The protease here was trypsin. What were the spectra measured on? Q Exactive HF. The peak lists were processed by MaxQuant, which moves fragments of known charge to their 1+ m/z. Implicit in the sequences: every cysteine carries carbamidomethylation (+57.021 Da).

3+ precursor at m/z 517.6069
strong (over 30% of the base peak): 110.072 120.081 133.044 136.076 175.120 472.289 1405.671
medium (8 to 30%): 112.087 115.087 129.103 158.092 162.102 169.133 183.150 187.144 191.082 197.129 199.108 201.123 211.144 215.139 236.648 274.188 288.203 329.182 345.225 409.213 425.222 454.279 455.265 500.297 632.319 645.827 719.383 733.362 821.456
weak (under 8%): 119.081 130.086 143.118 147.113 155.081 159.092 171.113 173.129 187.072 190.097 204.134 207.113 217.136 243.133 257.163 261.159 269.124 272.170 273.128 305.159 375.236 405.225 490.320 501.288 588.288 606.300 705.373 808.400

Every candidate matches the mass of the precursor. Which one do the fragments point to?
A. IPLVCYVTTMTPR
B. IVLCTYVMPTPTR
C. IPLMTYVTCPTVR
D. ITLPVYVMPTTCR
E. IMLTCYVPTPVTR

Chosen: C (IPLMTYVTCPTVR). Per candidate, the matched b and y ions number 3 for A, 1 for B, 10 for C, 3 for D and 4 for E.

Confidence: very strong
Peak assignments:
imm. R-NH3	112.09
imm. C(cam)	133.04
imm. Y	136.08
y1-NH3+	158.09
y1+	175.12
a2+	183.15
b2+	211.14
y4++	236.65
y2-NH3+	257.16
y2+	274.19
y3+	375.24
y4-H2O+	454.28
b4+	455.27
y4+	472.29
int PLMTY	606.30
y5+	632.32
b6+	719.38
y6+	733.36